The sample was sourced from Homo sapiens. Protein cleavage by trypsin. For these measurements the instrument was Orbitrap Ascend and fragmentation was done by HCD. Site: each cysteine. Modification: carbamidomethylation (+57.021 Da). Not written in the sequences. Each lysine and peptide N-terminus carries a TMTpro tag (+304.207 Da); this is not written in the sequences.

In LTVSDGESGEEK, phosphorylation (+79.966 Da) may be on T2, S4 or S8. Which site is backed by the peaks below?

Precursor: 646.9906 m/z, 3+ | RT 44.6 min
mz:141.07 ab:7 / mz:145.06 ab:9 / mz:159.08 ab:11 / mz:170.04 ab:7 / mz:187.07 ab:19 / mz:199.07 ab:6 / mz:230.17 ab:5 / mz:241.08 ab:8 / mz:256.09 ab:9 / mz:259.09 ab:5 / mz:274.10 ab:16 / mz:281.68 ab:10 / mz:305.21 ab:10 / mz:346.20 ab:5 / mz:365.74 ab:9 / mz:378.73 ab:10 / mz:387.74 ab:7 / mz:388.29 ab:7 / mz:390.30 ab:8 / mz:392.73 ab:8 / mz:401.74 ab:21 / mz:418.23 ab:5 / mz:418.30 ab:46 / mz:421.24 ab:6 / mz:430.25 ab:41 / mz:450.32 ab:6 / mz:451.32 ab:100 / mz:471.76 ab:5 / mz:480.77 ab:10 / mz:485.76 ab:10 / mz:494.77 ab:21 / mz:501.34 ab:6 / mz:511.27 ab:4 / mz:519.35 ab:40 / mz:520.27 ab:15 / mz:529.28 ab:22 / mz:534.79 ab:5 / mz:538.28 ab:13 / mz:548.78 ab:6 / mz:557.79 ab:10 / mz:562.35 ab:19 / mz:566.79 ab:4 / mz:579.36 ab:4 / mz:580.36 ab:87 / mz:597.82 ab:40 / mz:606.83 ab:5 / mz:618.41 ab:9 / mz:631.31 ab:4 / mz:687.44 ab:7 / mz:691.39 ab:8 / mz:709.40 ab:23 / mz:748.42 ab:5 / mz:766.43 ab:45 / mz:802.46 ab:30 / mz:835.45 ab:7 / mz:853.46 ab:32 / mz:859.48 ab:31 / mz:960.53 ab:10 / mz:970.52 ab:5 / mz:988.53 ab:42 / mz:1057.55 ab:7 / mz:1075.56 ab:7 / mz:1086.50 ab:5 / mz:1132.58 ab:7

The modification is placed on S4, which gives LTVS[Phospho]DGESGEEK. S4 fits b2 at 519.35 and b3 at 618.41; the alternative, T2, fails to. A fit to y5 at 853.46 and b7 at 1086.50 is obtained with S4 and not with S8.

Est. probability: 0.99
Fragment ions: y1 451.32; y2 580.36; y3 709.40; y4 766.43; y5 853.46; b1 418.30; b2 519.35; b3 618.41; b7 1086.50; y2-H2O 562.35; y2-H2O++ 281.68; y3-H2O 691.39; y3-H2O++ 346.20; y4-H2O 748.42; y5-H2O 835.45; y5-H2O++ 418.23; b2-H2O 501.34; b4-H3PO4 687.44; b5-H3PO4 802.46; b6-H3PO4 859.48; b7-H3PO4 988.53; b8-H3PO4 1075.56; b9-H3PO4 1132.58; a1 390.30; SG internal 145.06; GE-CO internal 159.08; GE internal 187.07; EE-H2O internal 241.08; GES-H2O internal 256.09; EE internal 259.09; GES internal 274.10; intact tag 305.21